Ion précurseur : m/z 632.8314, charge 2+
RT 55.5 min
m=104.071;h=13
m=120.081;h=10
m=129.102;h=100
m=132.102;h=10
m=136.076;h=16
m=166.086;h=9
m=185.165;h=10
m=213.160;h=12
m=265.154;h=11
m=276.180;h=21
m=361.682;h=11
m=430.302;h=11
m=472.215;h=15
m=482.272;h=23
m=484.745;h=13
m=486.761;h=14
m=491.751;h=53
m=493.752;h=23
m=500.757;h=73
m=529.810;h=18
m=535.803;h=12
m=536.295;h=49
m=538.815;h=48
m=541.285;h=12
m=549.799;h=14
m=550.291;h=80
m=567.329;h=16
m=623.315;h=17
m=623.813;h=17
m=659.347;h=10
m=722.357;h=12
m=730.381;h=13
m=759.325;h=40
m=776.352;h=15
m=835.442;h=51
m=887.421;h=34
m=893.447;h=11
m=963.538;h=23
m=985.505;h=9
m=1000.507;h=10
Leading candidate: READGTEKLVF - confident, 99%
Monoisotopic mass: 1263.6459 Da; Matched intensity: 36%; Cleavages seen: 5 of 10; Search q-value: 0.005; Protein match: Sacsin (SACS, Q9NZJ4); Protein's organism: Homo sapiens
Explained peaks:
m=104.071;h=13 "unassigned"
m=120.081;h=10 "immonium F"
m=129.102;h=100 "unassigned"
m=132.102;h=10 "unassigned"
m=136.076;h=16 "unassigned"
m=166.086;h=9 "y1+"
m=185.165;h=10 "unassigned"
m=213.160;h=12 "unassigned"
m=265.154;h=11 "y2+"
m=276.180;h=21 "unassigned"
m=361.682;h=11 "unassigned"
m=430.302;h=11 "unassigned"
m=472.215;h=15 "b4+"
m=482.272;h=23 "unassigned"
m=484.745;h=13 "unassigned"
m=486.761;h=14 "unassigned"
m=491.751;h=53 "b9-H2O++"
m=493.752;h=23 "unassigned"
m=500.757;h=73 "b9++"
m=529.810;h=18 "unassigned"
m=535.803;h=12 "unassigned"
m=536.295;h=49 "unassigned"
m=538.815;h=48 "unassigned"
m=541.285;h=12 "b10-H2O++"
m=549.799;h=14 "unassigned"
m=550.291;h=80 "b10++"
m=567.329;h=16 "unassigned"
m=623.315;h=17 "unassigned"
m=623.813;h=17 "unassigned"
m=659.347;h=10 "unassigned"
m=722.357;h=12 "unassigned"
m=730.381;h=13 "unassigned"
m=759.325;h=40 "b7+"
m=776.352;h=15 "unassigned"
m=835.442;h=51 "unassigned"
m=887.421;h=34 "b8+"
m=893.447;h=11 "unassigned"
m=963.538;h=23 "unassigned"
m=985.505;h=9 "unassigned"
m=1000.507;h=10 "b9+"
Probably mixed in: REHVEAIKIGL/2 at m/z 632.87, with y1+ 132.10, y4+ 430.30, b6+ 722.36, b7+ 835.44, b8+ 963.54

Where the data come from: The sample was sourced from Homo sapiens. Recorded for this sample: strain: HMy2.C1R transfected with HLA-B*40:02; material: B lymphoblastoid cells; extract: HLA class I-bound peptides (W6/32 immunoaffinity, acid elution). The experiment did not involve protease digestion of the sample. The instrument in this experiment was Q Exactive; ions were fragmented by HCD.